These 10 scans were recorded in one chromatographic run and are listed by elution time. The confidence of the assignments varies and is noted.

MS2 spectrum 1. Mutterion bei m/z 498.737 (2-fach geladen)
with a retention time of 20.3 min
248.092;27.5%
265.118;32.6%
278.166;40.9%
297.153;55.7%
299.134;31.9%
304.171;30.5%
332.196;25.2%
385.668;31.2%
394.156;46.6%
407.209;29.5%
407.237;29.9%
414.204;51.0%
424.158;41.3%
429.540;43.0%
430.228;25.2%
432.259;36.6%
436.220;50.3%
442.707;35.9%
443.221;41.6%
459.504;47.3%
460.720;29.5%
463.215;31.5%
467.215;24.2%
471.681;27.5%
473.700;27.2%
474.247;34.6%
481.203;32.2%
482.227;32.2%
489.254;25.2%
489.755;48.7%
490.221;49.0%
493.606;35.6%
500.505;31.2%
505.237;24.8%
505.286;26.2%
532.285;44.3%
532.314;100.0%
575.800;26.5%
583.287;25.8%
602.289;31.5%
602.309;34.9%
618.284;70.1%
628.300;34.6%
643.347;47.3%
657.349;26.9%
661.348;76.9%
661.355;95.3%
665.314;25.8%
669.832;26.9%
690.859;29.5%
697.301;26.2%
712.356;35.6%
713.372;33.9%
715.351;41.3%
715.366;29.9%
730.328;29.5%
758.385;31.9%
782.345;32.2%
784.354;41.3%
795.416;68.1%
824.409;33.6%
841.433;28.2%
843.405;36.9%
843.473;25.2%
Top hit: GDYETVGQK
Confidence: 0.90
Other possibilities: none
Molecular formula: C42H65N11O17
Calculated monoisotopic mass: 995.4560 Da
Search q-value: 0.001
Fragment matches: 532.314 [y5], 661.348 [y6], 490.221 [prec-NH3²⁺], 643.347 [y6-H2O], 824.409 [y7], 332.196 [y3]

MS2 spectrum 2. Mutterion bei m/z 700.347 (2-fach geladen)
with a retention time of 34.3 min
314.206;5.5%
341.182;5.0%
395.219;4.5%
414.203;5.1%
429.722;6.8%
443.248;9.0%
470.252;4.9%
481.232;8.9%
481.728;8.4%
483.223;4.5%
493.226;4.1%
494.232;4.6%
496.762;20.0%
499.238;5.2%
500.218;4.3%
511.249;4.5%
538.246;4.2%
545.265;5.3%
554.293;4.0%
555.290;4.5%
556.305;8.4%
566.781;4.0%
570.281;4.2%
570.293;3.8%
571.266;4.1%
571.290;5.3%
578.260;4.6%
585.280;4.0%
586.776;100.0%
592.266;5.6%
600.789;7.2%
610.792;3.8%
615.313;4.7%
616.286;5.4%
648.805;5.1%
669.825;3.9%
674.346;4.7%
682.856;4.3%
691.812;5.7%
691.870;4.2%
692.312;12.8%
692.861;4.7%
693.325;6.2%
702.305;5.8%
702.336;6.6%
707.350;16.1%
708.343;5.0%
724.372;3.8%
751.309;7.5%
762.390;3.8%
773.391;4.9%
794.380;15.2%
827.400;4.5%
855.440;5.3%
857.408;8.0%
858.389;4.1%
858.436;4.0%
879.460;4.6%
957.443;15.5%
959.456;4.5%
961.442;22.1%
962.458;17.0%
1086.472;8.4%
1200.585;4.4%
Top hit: TVLEYSPSQGYR
Confidence: 0.90
Other possibilities: none
Molecular formula: C62H94N16O21
Calculated monoisotopic mass: 1398.6779 Da
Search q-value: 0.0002
Fragment matches: 707.350 [y6], 957.443 [y8], 794.380 [y7], 443.248 [b4], 1086.472 [y9], 314.206 [b3]

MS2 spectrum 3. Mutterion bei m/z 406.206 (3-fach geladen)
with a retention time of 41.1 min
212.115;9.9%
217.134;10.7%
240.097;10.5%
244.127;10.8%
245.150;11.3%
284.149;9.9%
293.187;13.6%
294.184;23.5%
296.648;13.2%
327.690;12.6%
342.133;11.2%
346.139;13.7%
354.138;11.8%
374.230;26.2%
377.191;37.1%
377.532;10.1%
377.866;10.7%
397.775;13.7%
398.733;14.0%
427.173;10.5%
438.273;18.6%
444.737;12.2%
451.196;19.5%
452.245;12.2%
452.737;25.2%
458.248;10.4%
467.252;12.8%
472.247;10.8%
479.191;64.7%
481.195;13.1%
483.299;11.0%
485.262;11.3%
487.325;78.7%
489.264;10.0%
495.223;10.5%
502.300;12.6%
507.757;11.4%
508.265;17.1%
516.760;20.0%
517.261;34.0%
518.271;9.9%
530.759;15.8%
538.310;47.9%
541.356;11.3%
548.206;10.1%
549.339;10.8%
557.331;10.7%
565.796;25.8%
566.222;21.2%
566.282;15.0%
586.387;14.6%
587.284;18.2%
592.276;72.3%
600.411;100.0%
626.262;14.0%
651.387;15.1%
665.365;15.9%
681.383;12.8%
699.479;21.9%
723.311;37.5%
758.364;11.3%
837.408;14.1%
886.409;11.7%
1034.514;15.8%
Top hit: SPEDHLMLFK
Confidence: 0.90
Other possibilities: none
Molecular formula: C55H85N13O16S
Calculated monoisotopic mass: 1215.5958 Da
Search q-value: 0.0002
Fragment matches: 538.310 [y4], 294.184 [y2], 566.222 [b5], 516.760 [y8²⁺], 651.387 [y5], 452.245 [y7²⁺], 507.757 [y8-H2O²⁺], 548.206 [b5-H2O]

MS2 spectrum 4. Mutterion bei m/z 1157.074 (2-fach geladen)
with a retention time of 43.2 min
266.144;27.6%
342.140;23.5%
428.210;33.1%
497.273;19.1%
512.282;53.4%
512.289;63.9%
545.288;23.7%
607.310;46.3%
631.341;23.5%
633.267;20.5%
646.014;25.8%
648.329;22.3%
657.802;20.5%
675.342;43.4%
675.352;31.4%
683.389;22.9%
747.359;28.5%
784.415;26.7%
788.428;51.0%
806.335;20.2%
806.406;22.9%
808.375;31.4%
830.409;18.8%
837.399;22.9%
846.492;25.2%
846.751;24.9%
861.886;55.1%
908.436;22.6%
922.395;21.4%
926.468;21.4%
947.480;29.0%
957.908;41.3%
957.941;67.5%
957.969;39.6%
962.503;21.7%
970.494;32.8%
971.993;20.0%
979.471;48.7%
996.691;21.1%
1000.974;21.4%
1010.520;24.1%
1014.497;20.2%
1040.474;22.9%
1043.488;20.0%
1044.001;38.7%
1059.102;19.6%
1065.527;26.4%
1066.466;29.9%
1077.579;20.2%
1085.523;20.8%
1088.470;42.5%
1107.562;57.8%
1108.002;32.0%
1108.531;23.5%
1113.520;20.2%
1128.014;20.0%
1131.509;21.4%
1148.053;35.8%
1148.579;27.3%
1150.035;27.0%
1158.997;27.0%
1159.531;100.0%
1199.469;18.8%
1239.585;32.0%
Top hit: VQQGVYIGTQGPTFETPAEYK
Confidence: 0.90
Other possibilities: none
Molecular formula: C105H157N25O34
Calculated monoisotopic mass: 2312.1325 Da
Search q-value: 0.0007
Fragment matches: 512.282 [b5], 788.428 [b7], 979.471 [y18²⁺], 607.310 [y5], 675.342 [b6], 1148.053 [prec-H2O²⁺], 1239.585 [y11], 837.399 [y7], 1085.523 [y9]

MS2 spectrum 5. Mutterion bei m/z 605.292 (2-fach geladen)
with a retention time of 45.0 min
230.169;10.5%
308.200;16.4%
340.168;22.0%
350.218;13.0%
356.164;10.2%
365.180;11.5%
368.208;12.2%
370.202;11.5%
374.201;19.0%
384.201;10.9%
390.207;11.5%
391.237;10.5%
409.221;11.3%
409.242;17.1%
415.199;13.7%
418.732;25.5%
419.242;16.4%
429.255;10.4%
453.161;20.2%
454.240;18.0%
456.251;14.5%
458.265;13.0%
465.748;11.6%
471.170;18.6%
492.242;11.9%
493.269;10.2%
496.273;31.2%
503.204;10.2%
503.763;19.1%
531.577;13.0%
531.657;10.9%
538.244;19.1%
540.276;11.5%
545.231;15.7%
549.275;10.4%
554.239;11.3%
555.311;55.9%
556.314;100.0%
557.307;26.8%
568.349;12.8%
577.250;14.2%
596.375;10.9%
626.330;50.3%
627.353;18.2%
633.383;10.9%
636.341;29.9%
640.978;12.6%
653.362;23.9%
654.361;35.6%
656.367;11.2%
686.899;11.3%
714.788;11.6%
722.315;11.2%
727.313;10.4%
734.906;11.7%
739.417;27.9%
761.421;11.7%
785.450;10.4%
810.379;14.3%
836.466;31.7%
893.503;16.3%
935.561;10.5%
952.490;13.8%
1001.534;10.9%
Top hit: EEDPIFAFNK
Confidence: 0.90
Other possibilities: none
Molecular formula: C56H80N12O18
Calculated monoisotopic mass: 1208.5714 Da
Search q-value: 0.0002
Fragment matches: 626.330 [y5], 836.466 [y7], 739.417 [y6], 418.732 [y7²⁺], 453.161 [b4-H2O], 471.170 [b4]

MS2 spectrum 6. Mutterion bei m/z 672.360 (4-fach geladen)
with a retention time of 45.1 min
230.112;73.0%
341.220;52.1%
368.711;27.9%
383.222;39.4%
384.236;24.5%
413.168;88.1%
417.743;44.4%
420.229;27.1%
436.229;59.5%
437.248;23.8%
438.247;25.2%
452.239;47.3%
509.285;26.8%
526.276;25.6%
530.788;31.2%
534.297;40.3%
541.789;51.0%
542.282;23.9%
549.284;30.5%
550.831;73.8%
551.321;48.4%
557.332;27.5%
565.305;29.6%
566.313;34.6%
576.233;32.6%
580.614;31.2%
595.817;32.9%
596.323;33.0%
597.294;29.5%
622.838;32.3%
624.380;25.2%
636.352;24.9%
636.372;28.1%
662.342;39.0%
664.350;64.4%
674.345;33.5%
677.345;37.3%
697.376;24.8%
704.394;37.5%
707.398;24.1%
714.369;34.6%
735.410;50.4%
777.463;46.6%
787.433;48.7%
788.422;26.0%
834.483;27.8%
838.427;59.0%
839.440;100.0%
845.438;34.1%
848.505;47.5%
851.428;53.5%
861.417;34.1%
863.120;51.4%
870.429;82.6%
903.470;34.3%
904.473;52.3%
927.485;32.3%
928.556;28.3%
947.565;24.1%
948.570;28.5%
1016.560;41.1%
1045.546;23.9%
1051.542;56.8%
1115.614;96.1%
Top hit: VAVQSLHVIPGEEYLSLM(+15.99)NTDVKK
Confidence: 0.90
Other possibilities: none
Molecular formula: C119H196N30O38S
Calculated monoisotopic mass: 2685.4048 Da
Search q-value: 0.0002
Fragment matches: 839.440 [y22³⁺], 413.168 [int. PGEE], 870.429 [y15²⁺], 664.350 [y11²⁺], 838.427 [y15-CH4SO²⁺], 1051.542 [y9], 851.428 [y7], 863.120 [y23³⁺], 735.410 [b7], 787.433 [y7-CH4SO], 551.321 [b11²⁺], 417.743 [b8²⁺], 704.394 [y6], 861.417 [y15-H2O²⁺], 576.233 [int. PGEEY], 948.570 [b9 M+1], 834.483 [b8], 526.276 [y9²⁺], 947.565 [b9], 437.248 [int. SLHV]

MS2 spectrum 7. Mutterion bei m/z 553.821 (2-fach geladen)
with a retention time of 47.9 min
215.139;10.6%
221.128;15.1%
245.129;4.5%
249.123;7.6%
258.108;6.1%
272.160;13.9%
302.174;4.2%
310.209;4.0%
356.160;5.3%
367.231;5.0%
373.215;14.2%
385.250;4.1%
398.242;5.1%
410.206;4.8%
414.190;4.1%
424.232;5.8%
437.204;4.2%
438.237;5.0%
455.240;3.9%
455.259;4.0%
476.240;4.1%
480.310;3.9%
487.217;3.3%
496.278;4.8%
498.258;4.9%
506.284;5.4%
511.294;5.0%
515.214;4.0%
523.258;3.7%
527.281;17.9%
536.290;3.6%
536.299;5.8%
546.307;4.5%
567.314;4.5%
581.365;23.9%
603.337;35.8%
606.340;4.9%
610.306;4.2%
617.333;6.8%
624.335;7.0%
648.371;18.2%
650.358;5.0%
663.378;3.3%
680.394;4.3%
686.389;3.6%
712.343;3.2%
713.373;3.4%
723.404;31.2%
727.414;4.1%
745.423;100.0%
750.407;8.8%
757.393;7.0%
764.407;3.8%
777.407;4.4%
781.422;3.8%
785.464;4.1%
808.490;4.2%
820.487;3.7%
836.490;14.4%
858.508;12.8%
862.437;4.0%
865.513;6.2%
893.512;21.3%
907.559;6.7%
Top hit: TFIPPISGFK
Confidence: 0.90
Other possibilities: none
Molecular formula: C55H83N11O13
Calculated monoisotopic mass: 1105.6172 Da
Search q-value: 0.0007
Fragment matches: 745.423 [y7], 648.371 [y6], 221.128 [a2], 373.215 [y7²⁺], 858.508 [y8], 249.123 [b2], 438.237 [y4], 727.414 [y7-H2O]

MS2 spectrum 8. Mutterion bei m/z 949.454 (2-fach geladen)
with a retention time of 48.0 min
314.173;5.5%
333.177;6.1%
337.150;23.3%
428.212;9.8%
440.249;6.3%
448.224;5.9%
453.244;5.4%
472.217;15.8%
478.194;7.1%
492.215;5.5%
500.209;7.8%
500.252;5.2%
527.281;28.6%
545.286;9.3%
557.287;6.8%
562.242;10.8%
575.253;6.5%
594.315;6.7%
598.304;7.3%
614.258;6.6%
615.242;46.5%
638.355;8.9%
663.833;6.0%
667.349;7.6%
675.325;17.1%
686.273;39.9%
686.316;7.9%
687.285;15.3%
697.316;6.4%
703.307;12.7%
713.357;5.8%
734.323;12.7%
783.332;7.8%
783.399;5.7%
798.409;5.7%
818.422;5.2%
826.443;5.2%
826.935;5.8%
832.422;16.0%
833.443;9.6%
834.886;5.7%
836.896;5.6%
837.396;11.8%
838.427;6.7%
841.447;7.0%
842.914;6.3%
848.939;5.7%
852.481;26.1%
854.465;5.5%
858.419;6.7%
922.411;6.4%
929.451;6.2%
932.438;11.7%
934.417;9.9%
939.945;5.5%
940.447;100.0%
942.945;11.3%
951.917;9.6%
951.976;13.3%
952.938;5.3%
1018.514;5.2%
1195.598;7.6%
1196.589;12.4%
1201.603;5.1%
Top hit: QPQYDAPYFILDNGEK
Confidence: 0.90
Other possibilities: none
Molecular formula: C87H124N20O28
Calculated monoisotopic mass: 1896.8894 Da
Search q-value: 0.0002
Fragment matches: 940.447 [prec-H2O²⁺], 615.242 [b5-NH3], 686.273 [b6-NH3], 337.150 [b3-NH3], 675.325 [y6], 703.307 [b6], 562.242 [y5], 500.209 [b4-NH3], 783.332 [b7-NH3], 1195.598 [y10], 598.304 [y10²⁺], 478.194 [int. QYDA], 614.258 [b5-H2O], 333.177 [y3], 836.896 [y14²⁺]

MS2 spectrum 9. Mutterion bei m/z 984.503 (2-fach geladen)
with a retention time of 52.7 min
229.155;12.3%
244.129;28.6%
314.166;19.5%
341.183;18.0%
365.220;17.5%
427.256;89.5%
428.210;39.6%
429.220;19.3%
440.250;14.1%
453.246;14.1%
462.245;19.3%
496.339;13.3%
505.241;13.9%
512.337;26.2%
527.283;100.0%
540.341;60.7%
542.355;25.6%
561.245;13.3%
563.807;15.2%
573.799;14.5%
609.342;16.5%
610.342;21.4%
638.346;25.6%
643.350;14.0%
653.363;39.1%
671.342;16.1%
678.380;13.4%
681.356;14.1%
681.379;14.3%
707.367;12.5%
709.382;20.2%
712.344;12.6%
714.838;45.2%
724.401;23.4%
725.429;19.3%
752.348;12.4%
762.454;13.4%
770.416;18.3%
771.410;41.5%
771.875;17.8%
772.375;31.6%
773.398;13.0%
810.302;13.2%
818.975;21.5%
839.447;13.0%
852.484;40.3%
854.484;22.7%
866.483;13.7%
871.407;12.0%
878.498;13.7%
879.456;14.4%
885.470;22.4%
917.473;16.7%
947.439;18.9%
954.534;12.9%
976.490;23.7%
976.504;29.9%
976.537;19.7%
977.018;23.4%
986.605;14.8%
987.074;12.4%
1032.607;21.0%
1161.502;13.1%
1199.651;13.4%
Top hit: AEIILPGLFETSYQGDSK
Confidence: 0.60
Other possibilities: none
Fragment matches: 427.256 [b4], 540.341 [b5], 714.838 [y13²⁺], 1161.502 [y10]

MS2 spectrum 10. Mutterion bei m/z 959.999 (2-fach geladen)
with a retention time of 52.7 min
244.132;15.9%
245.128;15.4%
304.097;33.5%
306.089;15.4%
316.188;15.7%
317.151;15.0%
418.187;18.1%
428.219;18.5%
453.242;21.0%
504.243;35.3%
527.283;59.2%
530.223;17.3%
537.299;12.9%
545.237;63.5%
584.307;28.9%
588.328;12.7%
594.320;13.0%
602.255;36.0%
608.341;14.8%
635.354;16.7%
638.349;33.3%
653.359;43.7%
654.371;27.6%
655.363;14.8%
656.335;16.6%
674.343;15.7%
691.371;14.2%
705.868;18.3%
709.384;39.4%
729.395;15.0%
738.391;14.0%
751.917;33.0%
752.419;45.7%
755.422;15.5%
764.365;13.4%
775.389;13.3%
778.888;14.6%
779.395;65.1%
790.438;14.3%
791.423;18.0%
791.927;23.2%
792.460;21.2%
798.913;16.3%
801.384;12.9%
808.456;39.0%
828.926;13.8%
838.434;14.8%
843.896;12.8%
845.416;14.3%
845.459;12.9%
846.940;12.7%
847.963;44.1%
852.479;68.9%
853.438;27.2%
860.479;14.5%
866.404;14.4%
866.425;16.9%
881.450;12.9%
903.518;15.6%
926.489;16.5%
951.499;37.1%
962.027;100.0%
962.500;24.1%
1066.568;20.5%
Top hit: DGMLQGPSVELYQQILK
Confidence: 0.90
Other possibilities: none
Molecular formula: C85H139N21O27S
Calculated monoisotopic mass: 1917.9870 Da
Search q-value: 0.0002
Fragment matches: 545.237 [b5], 752.419 [y13²⁺ M+1], 808.456 [y14²⁺], 951.499 [prec-NH3²⁺], 602.255 [b6], 304.097 [b3], 751.917 [y13²⁺], 792.460 [y6]

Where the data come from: The sample is from Phocaeicola dorei CL02T00C15. Recorded for this sample: strain: CL02T00C15; medium: SAB+ broth. Protease for the digest: trypsin. Instrument = timsTOF Pro.